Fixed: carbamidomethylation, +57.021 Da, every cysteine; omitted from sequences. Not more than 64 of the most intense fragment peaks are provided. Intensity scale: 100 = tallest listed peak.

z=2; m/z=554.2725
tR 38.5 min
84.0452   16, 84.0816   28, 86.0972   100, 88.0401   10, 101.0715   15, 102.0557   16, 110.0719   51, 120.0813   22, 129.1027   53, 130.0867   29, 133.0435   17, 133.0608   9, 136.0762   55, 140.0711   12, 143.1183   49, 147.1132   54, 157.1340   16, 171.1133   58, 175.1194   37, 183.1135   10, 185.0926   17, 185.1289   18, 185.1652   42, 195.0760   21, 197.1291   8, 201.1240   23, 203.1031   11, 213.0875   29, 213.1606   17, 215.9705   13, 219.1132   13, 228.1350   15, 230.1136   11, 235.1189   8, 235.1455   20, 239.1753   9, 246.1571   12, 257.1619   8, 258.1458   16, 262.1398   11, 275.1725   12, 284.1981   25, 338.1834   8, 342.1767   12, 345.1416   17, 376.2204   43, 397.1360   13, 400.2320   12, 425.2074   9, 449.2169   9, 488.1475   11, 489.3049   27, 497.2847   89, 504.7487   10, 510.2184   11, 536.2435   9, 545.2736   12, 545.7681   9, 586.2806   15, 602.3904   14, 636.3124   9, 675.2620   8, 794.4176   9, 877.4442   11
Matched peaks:
ion	m/z
y1 +K	147.1132
y2 +Q	275.1725
y3 +T	376.2204
y4 +L	489.3049
y5 +L	602.3904
y7 +DC	877.4442
y1-H2O	129.1027
y1-NH3	130.0867
y2-H2O	257.1619
y2-NH3	258.1458
b2-H2O	213.0875
b4-H2O	488.1475
a1	102.0557
a2	203.1031
prec-H2O^2	545.2736
E-H2O immonium	84.0452
K-NH3 immonium	84.0816
L/I immonium	86.0972
D immonium	88.0401
Q immonium	101.0715
C(cam) immonium	133.0435
Matches:
- ETDCLLTQK (99%)
Modified residues: only the fixed ones | Formula: C45H78N12O18S | Backbone bonds with an ion: 6 of 8 | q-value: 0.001 | Protein match: Poly(A) polymerase alpha (Papola, Q61183) | Order not fixed by the main ion series: E1-T2, D3-C4

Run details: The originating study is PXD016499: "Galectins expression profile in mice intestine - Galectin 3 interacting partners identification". Origin (species): Mus musculus. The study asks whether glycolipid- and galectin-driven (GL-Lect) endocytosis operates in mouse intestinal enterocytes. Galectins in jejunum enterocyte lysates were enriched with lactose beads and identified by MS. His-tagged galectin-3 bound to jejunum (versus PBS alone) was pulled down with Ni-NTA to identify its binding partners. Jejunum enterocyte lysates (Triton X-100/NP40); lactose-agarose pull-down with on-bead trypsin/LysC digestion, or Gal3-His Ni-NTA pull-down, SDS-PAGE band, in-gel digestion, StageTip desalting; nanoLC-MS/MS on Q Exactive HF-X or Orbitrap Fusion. Experimental condition: strain: C57BL/6; material: jejunum enterocytes. Digested with trypsin. The spectra were recorded with HCD fragmentation.